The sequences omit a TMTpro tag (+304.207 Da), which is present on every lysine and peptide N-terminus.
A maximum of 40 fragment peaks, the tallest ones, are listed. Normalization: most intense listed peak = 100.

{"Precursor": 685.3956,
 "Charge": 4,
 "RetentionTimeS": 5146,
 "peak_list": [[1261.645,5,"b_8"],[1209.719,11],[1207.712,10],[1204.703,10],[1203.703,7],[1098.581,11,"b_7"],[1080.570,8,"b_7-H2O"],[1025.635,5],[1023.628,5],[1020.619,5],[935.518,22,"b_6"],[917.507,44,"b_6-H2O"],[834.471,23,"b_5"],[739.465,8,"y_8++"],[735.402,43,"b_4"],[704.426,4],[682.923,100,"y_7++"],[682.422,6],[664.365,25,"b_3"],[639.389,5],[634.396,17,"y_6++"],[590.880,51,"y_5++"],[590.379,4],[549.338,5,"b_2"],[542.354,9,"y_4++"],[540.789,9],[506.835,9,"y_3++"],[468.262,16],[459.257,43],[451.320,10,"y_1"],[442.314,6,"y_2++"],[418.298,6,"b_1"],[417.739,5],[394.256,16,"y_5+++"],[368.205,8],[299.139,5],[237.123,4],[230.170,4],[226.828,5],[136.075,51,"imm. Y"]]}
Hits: {"LMDAVTYYLPSPAEKK": "99%"}
Modified residues: only the fixed ones; Formula: C108[13C]21H207N21[15N]6O34S; Calculated mass: 2737.5546 Da; Protein: Elongation factor G 2 (fusA2, Q6MP77); Protein positions: 273-288; Residues the ladder does not order: none

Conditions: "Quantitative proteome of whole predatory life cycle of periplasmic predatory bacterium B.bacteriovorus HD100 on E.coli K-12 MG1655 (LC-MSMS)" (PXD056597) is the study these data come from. The origin of the sample is Bdellovibrio bacteriovorus HD100. Sample conditions: strain: HD100 and K-12 MG1655; material: cell pellet; genotype: wild type; medium: Ca/HEPES buffer. Proteins were cut into peptides with trypsin. MS/MS acquired on Orbitrap Fusion Lumos.